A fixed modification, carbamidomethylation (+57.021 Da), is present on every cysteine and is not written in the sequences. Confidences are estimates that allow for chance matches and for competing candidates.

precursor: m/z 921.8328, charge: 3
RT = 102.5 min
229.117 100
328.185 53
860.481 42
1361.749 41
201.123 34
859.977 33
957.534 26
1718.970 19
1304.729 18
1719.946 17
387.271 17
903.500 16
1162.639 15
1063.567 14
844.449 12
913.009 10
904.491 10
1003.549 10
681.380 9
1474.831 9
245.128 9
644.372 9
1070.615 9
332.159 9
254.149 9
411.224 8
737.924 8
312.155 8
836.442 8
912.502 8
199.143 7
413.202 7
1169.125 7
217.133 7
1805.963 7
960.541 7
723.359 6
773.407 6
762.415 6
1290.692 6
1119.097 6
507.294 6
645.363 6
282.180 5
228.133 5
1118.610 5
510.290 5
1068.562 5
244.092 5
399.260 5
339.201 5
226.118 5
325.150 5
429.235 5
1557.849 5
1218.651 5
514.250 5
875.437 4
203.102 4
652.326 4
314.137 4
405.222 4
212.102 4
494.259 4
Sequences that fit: {"VEVVTTESLSPFIGPHILAEAADVLR": 0.99}
Modifications: none; Chemical formula: C125H203N31O39; Explained intensity: 71%; Bonds covered: 16 of 25; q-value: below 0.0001; Observed mass: 2762.477 Da
Peak assignments:
199.14: VV internal
201.12: a2
203.10: TT internal
217.13: PF-CO internal
229.12: b2
245.13: PF internal
328.19: b3
332.16: SPF internal
387.27: y3
405.22: IGPH internal
429.24: EVVT internal
510.29: b5-H2O
644.37: y6
681.38: y13(2+)
737.92: y14(2+)
773.41: y7
844.45: y8
859.98: y16(2+)
860.48: y16(2+) 13C
903.50: y17(2+)
957.53: y9
960.54: b18(2+)
1003.55: y19(2+)
1070.62: y10
1118.61: y21(2+)
1169.13: y22(2+)
1218.65: y23(2+)
1304.73: y12
1361.75: y13
1474.83: y14
1718.97: y16
1805.96: y17
Probably co-isolated: QGVGPLQVQVLAFLCGR, 2+, precursor 921.50. Ions: y5 652.33, y6 723.36, y7 836.44, y9 1063.57, y10 1162.64, y11 1290.69, y14 1557.85

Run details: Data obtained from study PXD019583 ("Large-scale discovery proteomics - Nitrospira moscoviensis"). The specimen is from Nitrospira moscoviensis. The sample: run type: fraction series; strain: M-1; genome: NZ_CP011801.1; material: cells; medium: NOB mineral salts medium with nitrite; setting: membrane bioreactor, steady state; extract: soluble protein fraction, high pH reversed-phase fractionated; fraction: high pH fraction 8. Digest: trypsin. The instrument was Q Exactive.